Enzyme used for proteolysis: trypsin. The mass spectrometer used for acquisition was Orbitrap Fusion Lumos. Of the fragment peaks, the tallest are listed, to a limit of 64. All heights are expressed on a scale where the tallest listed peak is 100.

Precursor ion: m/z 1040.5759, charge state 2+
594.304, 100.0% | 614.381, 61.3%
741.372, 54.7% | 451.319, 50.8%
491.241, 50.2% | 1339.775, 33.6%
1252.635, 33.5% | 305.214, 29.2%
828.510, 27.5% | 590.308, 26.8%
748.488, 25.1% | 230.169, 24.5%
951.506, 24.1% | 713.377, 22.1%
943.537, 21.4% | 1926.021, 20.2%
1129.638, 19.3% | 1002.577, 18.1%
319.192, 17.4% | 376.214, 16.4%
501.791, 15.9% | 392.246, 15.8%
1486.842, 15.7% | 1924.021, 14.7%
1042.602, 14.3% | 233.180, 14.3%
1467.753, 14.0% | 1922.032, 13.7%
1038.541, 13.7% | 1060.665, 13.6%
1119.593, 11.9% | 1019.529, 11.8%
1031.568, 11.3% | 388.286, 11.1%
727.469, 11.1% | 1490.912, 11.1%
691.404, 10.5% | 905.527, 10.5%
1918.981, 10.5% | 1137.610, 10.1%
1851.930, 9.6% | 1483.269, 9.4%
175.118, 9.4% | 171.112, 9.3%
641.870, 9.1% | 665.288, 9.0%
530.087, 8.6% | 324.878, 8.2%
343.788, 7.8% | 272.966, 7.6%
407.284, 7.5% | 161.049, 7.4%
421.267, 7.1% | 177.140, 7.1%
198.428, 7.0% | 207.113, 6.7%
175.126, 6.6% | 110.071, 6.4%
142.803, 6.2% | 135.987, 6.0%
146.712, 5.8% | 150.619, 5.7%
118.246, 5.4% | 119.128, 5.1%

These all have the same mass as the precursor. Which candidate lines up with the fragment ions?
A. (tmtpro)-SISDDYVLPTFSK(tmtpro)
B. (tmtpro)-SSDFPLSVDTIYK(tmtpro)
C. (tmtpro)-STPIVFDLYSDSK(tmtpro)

Option: B; peptide: (tmtpro)-SSDFPLSVDTIYK(tmtpro). For the b and y ions, the match counts are 2 for A, 16 for B and 2 for C.

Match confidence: 0.99
Annotation: 451.319 (y1) | 614.381 (y2) | 727.469 (y3) | 828.510 (y4) | 943.537 (y5) | 1042.602 (y6) | 1129.638 (y7) | 1339.775 (y9) | 1486.842 (y10) | 392.246 (b1) | 594.304 (b3) | 741.372 (b4) | 951.506 (b6) | 1038.541 (b7) | 1137.610 (b8) | 1252.635 (b9) | 1119.593 (b8-18) | 713.377 (a4) | 1031.568 (precursor-18(2+)) | 305.214 (tag ion)